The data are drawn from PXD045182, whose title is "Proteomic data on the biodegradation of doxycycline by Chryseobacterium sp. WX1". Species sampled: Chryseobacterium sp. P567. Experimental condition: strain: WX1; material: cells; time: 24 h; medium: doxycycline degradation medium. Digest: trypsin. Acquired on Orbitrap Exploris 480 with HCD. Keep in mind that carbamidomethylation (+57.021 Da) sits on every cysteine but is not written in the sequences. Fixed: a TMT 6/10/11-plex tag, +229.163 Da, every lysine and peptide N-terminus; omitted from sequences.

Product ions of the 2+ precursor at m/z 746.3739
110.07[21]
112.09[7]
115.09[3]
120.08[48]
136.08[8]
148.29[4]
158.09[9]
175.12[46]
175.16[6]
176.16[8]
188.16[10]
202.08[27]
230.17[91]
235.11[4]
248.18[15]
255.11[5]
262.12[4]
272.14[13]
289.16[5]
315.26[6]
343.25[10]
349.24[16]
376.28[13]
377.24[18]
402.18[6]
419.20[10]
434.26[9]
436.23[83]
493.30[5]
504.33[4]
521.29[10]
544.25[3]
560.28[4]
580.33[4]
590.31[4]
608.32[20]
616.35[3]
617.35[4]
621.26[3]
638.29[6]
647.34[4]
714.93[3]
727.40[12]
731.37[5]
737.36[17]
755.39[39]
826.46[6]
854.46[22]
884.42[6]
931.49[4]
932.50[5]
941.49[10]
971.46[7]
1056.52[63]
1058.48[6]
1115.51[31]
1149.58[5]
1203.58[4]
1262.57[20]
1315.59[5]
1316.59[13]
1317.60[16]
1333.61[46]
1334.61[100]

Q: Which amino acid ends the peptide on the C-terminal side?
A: It is arginine (R).

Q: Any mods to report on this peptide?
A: No modification to report.

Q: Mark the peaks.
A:
- immonium R-17, 112.09
- immonium F, 120.08
- y1-17, 158.09
- y1, 175.12
- cleaved tag, 230.17
- int SF, 235.11
- int FN, 262.12
- y2-17, 272.14
- y2, 289.16
- a1, 349.24
- b1, 377.24
- y3-17, 419.20
- b2, 434.26
- y3, 436.23
- a3, 493.30
- b3, 521.29
- a4, 580.33
- b4-18, 590.31
- b4, 608.32
- y5-17, 621.26
- y5, 638.29
- a5, 727.40
- b5, 755.39
- a6, 826.46
- b6, 854.46
- y7, 884.42
- b7, 941.49
- y8, 971.46
- b8, 1056.52
- y9, 1058.48
- y10, 1115.51
- b9, 1203.58

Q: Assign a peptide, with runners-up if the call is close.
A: FGSSFVSDFNR [0.99]

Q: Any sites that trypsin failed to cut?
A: No, none.

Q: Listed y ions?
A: y1, y2, y3, y5, y7, y8, y9 and y10.

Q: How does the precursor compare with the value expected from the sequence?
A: The error is -1.6 ppm relative to the theoretical m/z of 746.3751.